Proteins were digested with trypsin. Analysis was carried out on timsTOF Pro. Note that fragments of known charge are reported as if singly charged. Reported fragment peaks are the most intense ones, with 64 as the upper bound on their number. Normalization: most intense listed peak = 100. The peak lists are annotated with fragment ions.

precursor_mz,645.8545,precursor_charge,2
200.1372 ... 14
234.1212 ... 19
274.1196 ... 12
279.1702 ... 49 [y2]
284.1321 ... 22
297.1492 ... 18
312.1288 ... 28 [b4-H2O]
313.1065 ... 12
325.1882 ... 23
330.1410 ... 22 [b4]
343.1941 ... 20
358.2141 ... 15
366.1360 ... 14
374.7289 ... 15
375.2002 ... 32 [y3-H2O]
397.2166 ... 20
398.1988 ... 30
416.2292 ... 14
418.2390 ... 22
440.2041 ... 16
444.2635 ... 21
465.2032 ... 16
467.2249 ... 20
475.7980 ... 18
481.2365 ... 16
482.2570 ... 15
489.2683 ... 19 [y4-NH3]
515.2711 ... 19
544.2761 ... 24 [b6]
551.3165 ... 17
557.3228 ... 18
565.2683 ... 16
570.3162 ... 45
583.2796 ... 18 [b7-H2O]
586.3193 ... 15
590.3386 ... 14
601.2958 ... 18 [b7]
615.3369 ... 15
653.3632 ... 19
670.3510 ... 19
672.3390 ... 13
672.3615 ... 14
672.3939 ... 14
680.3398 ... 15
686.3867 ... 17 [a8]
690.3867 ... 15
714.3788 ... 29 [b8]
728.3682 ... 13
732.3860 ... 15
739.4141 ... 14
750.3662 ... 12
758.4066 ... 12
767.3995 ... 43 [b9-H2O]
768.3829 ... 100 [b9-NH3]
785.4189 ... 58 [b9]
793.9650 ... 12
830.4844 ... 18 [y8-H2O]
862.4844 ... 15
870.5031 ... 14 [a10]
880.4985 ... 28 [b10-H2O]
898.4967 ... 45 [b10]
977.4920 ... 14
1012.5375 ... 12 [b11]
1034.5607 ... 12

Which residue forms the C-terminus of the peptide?
Leucine or isoleucine, i.e. L/I.

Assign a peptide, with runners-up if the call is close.
1. GGNTLTGLALNFI: 99%

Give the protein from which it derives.
Collagen alpha-1(XIV) chain (Col14a1, Q80X19), residues 233 to 245.

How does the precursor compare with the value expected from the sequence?
With a calculated m/z of 645.8563, the error comes to -2.7 ppm.